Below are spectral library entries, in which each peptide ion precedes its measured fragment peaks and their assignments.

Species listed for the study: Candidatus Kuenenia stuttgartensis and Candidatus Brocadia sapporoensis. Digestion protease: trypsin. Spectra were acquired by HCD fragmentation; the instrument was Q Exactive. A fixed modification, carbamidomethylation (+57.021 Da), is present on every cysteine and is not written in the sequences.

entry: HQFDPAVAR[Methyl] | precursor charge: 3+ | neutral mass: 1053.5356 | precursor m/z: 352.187
M/Z|Relative intensity|Ion
84.082|3|
86.097|23|
88.040|32|Imm-D
91.055|6|
110.072|58|Imm-H
110.080|3|
114.067|12|
116.071|4|
120.081|24|Imm-F
129.103|7|
130.087|21|
141.103|10|PA-CO internal
143.118|13|AV-CO internal
147.114|6|
155.093|21|
169.098|10|PA internal
171.114|10|AV internal
172.108|39|y1-NH3+
184.592|3|
185.093|6|
187.145|10|
189.136|4|y1+
193.104|5|
196.062|3|
201.125|4|
218.152|3|
221.105|3|
241.612|5|
243.146|34|y2-NH3+
248.116|7|b2-H2O+
249.099|19|b2-NH3+
258.183|4|
259.109|4|
260.173|46|y2+
264.170|6|y5++
266.097|3|
266.126|53|b2+
266.153|3|
268.168|4|PAV internal
304.165|5|
332.128|3|
342.217|8|y3-NH3+
350.161|3|
359.241|100|y3+
373.153|5|
374.138|3|
377.173|5|
378.157|12|
391.162|5|QFD internal
392.165|5|
395.184|21|b3-H2O+
413.197|15|b3+
413.248|4|y4-NH3+
430.279|46|y4+
482.217|5|
488.308|5|
493.186|4|
510.210|4|b4-H2O+
511.196|3|b4-NH3+
527.333|22|y5+
528.222|67|b4+
591.321|3|
625.275|3|b5+
696.309|3|b6+
//
Certainty: probable, 90%